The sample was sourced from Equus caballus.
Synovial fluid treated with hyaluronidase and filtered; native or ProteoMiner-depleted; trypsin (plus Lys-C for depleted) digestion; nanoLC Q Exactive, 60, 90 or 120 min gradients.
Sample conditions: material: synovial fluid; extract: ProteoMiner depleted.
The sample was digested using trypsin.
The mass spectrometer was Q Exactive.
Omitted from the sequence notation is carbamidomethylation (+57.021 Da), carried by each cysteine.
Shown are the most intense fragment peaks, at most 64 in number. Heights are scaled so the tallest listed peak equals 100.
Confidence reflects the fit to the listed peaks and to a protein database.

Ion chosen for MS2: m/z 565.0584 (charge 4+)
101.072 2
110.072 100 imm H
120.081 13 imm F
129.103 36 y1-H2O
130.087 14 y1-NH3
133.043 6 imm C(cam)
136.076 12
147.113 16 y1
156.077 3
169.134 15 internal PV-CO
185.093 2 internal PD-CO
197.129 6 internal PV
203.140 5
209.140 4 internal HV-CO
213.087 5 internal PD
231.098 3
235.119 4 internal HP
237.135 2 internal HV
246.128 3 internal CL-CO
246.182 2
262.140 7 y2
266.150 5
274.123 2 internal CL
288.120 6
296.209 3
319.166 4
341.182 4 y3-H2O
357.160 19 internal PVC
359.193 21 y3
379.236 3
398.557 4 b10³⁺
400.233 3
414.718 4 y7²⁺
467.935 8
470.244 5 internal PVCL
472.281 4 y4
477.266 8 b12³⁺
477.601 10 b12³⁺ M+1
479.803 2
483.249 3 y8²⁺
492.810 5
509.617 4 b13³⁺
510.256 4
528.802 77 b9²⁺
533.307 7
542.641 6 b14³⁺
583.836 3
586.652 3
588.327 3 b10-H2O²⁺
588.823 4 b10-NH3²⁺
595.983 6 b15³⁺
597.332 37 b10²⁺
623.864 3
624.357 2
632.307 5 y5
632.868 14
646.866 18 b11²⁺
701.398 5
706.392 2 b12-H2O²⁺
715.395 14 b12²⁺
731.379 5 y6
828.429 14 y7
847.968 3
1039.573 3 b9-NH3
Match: LRRPIAFSDHVHPVCLPDK
Conf.: 0.99
Next best: n/a
PTMs: only the fixed ones
Molecular formula: C101H161N31O26S
Explained intensity: 82%
Bond coverage: 10 of 18
Protein match: Prothrombin (F2, F7BFJ1)
Residues: 468-486
Measured neutral mass: 2256.204 Da